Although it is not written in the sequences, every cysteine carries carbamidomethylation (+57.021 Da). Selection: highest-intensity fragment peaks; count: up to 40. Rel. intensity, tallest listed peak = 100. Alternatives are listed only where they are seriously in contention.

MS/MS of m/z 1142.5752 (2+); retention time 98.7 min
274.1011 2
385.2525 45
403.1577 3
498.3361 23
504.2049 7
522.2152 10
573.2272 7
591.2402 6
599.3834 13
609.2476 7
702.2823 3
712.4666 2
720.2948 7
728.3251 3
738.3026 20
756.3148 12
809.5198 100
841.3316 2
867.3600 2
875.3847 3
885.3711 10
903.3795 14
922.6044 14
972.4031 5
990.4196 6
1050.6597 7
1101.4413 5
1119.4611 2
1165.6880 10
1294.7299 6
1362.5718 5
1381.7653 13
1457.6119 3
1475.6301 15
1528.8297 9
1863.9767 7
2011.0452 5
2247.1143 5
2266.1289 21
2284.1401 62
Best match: DASFTSFFSEDQLPLTLPLR
ID confidence: firm
Modifications: none
Molecular formula: C105H158N24O33
Share of listed intensity explained: 90%
Cleavages seen: 15 of 19
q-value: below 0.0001
Measured neutral mass: 2283.136 Da
Residues the ladder does not order: D1-S3, P18-R20
Identified fragments: 274.1011 b3; 385.2525 y3; 403.1577 b4-18; 498.3361 y4; 504.2049 b5-18; 522.2152 b5; 591.2402 b6-18; 599.3834 y5; 609.2476 b6; 712.4666 y6; 728.3251 a7; 738.3026 b7-18; 756.3148 b7; 809.5198 y7; 875.3847 a8; 885.3711 b8-18; 903.3795 b8; 922.6044 y8; 972.4031 b9-18; 990.4196 b9; 1050.6597 y9; 1101.4413 b10-18; 1119.4611 b10; 1165.6880 y10; 1294.7299 y11; 1381.7653 y12; 1457.6119 b13-18; 1475.6301 b13; 1528.8297 y13; 1863.9767 y16; 2011.0452 y17; 2284.1401 precursor

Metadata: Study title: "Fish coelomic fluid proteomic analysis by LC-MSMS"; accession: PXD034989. The protein sample was treated with trypsin for digestion. Recorded on timsTOF Pro.